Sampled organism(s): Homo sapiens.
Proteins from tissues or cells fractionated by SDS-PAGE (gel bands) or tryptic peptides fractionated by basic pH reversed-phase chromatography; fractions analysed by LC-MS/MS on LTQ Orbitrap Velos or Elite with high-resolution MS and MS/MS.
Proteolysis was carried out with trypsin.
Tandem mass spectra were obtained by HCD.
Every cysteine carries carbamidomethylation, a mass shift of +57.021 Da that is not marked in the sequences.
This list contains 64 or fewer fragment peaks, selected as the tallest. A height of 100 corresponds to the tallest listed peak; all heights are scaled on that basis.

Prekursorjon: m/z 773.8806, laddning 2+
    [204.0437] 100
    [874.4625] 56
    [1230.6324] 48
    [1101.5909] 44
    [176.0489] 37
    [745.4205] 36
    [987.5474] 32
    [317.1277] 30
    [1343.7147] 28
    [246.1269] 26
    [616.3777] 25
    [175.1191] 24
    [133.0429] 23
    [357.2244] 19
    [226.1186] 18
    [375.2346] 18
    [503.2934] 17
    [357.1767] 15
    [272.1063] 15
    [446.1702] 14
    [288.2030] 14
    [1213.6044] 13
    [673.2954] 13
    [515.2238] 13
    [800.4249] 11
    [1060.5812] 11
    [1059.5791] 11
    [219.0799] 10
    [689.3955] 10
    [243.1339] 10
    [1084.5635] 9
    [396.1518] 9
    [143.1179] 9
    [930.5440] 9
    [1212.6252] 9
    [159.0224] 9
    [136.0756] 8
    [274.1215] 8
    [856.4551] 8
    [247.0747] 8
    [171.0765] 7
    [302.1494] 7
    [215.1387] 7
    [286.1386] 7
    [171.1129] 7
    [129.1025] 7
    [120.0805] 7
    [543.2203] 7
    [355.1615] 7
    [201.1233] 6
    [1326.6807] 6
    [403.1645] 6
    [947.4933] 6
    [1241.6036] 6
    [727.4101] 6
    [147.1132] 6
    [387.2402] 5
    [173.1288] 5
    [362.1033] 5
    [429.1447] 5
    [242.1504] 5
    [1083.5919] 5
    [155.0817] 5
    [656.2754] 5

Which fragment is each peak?
133.0429 (imm(C(cam))), 173.1288 (internal SL-CO), 175.1191 (y1), 176.0489 (a1), 201.1233 (internal SL), 204.0437 (b1), 215.1387 (internal IE-CO), 242.1504 (internal LQ), 243.1339 (internal IE), 288.2030 (y2), 317.1277 (b2), 357.1767 (internal IEN), 357.2244 (y3-H2O), 375.2346 (y3), 446.1702 (b3), 503.2934 (y4), 616.3777 (y5), 656.2754 (b5-NH3), 673.2954 (b5), 727.4101 (y6-H2O), 745.4205 (y6), 856.4551 (y7-H2O), 874.4625 (y7), 987.5474 (y8), 1084.5635 (y9-NH3), 1101.5909 (y9), 1212.6252 (y10-H2O), 1213.6044 (y10-NH3), 1230.6324 (y10), 1326.6807 (y11-NH3), 1343.7147 (y11)

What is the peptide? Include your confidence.
[Carbamyl]-CIENLEELQSLR
Certainty: very strong, 99%